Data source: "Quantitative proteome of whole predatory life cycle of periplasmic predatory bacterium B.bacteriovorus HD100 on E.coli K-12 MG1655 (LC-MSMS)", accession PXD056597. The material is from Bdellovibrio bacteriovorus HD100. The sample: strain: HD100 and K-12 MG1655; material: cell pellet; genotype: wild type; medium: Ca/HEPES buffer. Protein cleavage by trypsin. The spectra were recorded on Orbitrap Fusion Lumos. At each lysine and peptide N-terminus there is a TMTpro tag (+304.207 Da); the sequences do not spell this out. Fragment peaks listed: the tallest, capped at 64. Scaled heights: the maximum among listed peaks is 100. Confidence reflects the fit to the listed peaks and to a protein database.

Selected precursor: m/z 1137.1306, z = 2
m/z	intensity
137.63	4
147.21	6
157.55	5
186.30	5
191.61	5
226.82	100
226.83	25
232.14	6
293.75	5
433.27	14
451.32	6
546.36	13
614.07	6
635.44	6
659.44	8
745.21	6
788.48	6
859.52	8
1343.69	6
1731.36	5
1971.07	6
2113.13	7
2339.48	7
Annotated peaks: 451.32 (y1 +K); 635.44 (y3 +AL); 1343.69 (y9); 433.27 (b1 +Q); 546.36 (b2 +L); 659.44 (b3 +L); 788.48 (b4 +E); 859.52 (b5 +A)
Rank 1: QLLEAAYTEAEDALK
Reliability: 0.99
Modifications: only the fixed ones | Monoisotopic mass: 2272.2448 Da | Explained intensity: 25% | Protein's organism: Bdellovibrio bacteriovorus | Precursor neutral mass: 2272.247 Da